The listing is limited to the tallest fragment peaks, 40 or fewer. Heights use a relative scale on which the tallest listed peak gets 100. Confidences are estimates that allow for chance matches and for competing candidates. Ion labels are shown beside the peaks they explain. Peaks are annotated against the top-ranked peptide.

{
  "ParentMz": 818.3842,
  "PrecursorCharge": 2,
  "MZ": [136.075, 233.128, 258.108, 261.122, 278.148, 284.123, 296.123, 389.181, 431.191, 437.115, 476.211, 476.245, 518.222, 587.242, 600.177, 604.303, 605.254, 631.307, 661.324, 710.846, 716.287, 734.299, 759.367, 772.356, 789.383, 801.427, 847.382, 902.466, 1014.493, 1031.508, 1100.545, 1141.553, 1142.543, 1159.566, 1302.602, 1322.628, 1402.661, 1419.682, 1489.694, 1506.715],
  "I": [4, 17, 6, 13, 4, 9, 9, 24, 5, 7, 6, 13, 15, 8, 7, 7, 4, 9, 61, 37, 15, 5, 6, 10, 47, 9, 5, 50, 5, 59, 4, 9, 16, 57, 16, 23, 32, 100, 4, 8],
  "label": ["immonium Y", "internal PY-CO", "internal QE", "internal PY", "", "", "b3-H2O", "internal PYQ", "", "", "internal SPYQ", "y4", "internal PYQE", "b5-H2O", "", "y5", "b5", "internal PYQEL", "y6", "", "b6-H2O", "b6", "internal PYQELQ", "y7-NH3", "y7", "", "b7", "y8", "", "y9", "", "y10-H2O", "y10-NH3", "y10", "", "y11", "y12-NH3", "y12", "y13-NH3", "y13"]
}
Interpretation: ESPYQELQGQRSDV
Confidence: very high
Explained intensity: 86% | Cleavages seen: 10 of 13 | Protein match: TYRO protein tyrosine kinase-binding protein (TYROBP, O43914) | Location: 88-101 | Observed mass: 1634.754 Da | Residues whose order the peaks leave open: R11-V14

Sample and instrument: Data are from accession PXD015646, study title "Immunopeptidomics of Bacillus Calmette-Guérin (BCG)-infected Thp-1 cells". Recorded for this sample: organism: Homo sapiens infected with Mycobacterium bovis BCG; strain: THP-1; material: macrophage-like cells (PMA-differentiated); treatment: infection with BCG-GFP; extract: HLA class I-bound peptides (W6/32 immunoprecipitation); fraction: pooled odd HPLC fractions. A protease was not used on the sample before the peptides were measured. Tandem mass spectra were obtained on Orbitrap Fusion Lumos.